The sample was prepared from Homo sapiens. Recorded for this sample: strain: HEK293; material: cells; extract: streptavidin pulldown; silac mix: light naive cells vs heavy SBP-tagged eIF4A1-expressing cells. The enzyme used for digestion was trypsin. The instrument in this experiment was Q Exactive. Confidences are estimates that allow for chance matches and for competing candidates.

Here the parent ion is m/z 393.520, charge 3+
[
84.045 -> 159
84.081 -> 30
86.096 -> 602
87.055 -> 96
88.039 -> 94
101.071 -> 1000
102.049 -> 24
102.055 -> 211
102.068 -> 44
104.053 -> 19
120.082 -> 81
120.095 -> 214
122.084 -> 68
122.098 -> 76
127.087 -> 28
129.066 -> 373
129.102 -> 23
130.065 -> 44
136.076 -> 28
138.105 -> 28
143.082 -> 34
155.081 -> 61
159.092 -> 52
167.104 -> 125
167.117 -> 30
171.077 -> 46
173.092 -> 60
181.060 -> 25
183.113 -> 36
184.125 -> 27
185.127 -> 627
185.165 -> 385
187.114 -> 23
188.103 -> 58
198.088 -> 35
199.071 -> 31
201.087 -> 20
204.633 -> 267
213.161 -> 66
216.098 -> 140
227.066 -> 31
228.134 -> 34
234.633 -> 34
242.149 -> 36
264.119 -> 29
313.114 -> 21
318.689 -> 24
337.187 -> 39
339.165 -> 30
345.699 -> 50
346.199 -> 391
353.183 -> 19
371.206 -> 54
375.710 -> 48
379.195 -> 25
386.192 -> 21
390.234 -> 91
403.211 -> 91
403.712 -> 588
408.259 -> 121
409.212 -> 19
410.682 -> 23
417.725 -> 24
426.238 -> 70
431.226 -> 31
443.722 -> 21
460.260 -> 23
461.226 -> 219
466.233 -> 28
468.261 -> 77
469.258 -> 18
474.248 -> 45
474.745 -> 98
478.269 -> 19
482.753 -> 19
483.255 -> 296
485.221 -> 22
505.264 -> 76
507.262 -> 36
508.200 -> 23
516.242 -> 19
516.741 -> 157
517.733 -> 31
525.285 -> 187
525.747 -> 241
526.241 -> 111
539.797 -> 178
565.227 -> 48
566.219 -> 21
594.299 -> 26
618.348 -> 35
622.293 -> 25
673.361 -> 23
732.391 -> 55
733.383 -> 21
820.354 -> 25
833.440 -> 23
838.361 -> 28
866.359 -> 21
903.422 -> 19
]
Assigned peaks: {"185.127": "y1 +R[+10.0083]", "371.206": "y2 +W", "468.261": "y3 +P", "234.633": "y3++", "525.285": "y4 +G", "346.199": "y5++ +R[+10.0083]", "403.712": "y6++ +D", "461.226": "y7++ +D", "525.747": "y8++ +E", "129.066": "b2 +GA", "167.117": "y1-H2O", "516.741": "y8-H2O++", "101.071": "a2", "127.087": "GP-CO internal", "155.081": "GP internal", "173.092": "AE-CO internal", "201.087": "AE internal", "339.165": "DR[+10.0083]G internal", "84.045": "E-H2O immonium", "88.039": "D immonium", "102.055": "E immonium", "159.092": "W immonium"}
Best match: GAEDDR[+10.0083]GPWR[+10.0083] - confident
Modified residues: a heavy SILAC label on R6 and a heavy SILAC label on R10
Share of listed intensity explained: 49%
Bond coverage: 8 of 9
Precursor neutral mass: 1177.538 Da
Order not fixed by the main ion series: G1-A2